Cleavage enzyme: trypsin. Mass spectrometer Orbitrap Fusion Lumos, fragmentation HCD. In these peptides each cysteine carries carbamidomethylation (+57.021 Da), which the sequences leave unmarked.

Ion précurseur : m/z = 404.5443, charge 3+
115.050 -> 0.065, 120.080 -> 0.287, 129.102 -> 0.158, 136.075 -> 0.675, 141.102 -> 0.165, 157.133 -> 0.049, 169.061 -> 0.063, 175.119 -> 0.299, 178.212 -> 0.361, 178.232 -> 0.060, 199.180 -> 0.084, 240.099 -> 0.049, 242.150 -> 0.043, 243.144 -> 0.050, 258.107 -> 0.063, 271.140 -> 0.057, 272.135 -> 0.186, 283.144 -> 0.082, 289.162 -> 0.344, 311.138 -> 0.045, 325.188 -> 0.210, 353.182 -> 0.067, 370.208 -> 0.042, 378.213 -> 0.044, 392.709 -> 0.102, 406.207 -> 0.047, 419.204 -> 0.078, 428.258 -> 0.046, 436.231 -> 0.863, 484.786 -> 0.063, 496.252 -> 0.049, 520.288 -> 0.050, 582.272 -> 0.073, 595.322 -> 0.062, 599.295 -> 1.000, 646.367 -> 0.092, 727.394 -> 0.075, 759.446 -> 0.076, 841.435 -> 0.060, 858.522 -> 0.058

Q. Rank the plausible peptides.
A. EGALK[+114.0429]YFNR (0.99)

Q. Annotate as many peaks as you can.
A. 120.080 F immonium; 136.075 Y immonium; 169.061 b2-H2O; 175.119 y1; 240.099 b3-H2O; 242.150 internal-GAL; 258.107 b3; 272.135 y2-NH3; 283.144 internal-YF-CO; 289.162 y2; 311.138 internal-YF; 353.182 b4-H2O; 378.213 internal-K[+114.0429]Y-CO; 406.207 internal-K[+114.0429]Y; 419.204 y3-NH3; 436.231 y3; 582.272 y4-NH3; 595.322 b5-H2O; 599.295 y4; 841.435 y5

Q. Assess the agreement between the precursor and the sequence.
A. Calculated m/z: 404.5438; error: +1.3 ppm.

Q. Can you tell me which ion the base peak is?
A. m/z 599.295, ion y4, the last 4 residues (YFNR), charge 1+.

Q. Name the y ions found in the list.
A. y1, y2, y3, y4 and y5.

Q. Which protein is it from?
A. Arf-GAP with dual PH domain-containing protein 1 (ADAP1, O75689), residues 157 to 165.